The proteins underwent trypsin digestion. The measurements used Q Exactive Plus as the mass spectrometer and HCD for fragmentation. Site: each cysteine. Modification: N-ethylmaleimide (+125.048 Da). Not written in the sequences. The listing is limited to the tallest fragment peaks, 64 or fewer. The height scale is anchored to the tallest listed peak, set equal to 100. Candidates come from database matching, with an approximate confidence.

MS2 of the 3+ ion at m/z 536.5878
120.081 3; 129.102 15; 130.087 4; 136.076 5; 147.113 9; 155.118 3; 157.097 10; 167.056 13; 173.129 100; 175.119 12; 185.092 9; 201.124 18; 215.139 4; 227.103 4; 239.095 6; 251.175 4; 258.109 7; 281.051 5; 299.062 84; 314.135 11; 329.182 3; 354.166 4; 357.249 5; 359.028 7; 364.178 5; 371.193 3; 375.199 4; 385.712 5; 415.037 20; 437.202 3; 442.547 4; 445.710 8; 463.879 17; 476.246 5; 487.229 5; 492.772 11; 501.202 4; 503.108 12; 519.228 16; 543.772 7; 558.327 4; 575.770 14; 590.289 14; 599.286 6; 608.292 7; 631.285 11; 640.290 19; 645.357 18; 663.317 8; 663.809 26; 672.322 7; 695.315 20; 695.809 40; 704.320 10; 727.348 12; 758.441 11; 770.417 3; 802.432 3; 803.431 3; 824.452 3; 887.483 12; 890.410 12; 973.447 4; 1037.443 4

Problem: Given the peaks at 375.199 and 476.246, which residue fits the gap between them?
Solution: The step is 101.047; threonine (T) has residue mass 101.048 and matches it.

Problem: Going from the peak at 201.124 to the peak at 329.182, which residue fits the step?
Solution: The interval measures 128.058 and matches glutamine (Q), residue mass 128.059.

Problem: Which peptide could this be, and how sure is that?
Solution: SLQEIM(ox)YHNTAER
Chance of being right: 0.99

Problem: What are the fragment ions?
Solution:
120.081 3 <none>; 129.102 15 <none>; 130.087 4 <none>; 136.076 5 <immonium Y>; 147.113 9 <none>; 155.118 3 <none>; 157.097 10 <none>; 167.056 13 <none>; 173.129 100 <a2>; 175.119 12 <y1>; 185.092 9 <none>; 201.124 18 <b2>; 215.139 4 <none>; 227.103 4 <none>; 239.095 6 <none>; 251.175 4 <none>; 258.109 7 <internal-QE>; 281.051 5 <none>; 299.062 84 <none>; 314.135 11 <none>; 329.182 3 <b3>; 354.166 4 <none>; 357.249 5 <none>; 359.028 7 <none>; 364.178 5 <y6^2>; 371.193 3 <internal-LQE>; 375.199 4 <y3>; 385.712 5 <none>; 415.037 20 <none>; 437.202 3 <none>; 442.547 4 <none>; 445.710 8 <y7^2>; 463.879 17 <none>; 476.246 5 <y4>; 487.229 5 <y8-CH4SO^2>; 492.772 11 <none>; 501.202 4 <none>; 503.108 12 <none>; 519.228 16 <y8^2>; 543.772 7 <y9-CH4SO^2>; 558.327 4 <none>; 575.770 14 <y9^2>; 590.289 14 <y5>; 599.286 6 <none>; 608.292 7 <y10-CH4SO^2>; 631.285 11 <y10-H2O^2>; 640.290 19 <y10^2>; 645.357 18 <none>; 663.317 8 <none>; 663.809 26 <none>; 672.322 7 <y11-CH4SO^2>; 695.315 20 <y11-H2O^2>; 695.809 40 <y11-NH3^2>; 704.320 10 <y11^2>; 727.348 12 <y6>; 758.441 11 <none>; 770.417 3 <none>; 802.432 3 <none>; 803.431 3 <none>; 824.452 3 <none>; 887.483 12 <none>; 890.410 12 <y7>; 973.447 4 <y8-CH4SO>; 1037.443 4 <y8>

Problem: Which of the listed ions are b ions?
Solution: b2 and b3.

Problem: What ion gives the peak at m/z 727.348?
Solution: The m/z 727.348 peak is y6, meaning the last 6 residues (HNTAER), charge 1+.

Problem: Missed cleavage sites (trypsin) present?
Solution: Zero.

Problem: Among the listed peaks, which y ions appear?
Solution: y1, y3, y4, y5, y6, y7, y8, y9, y10 and y11.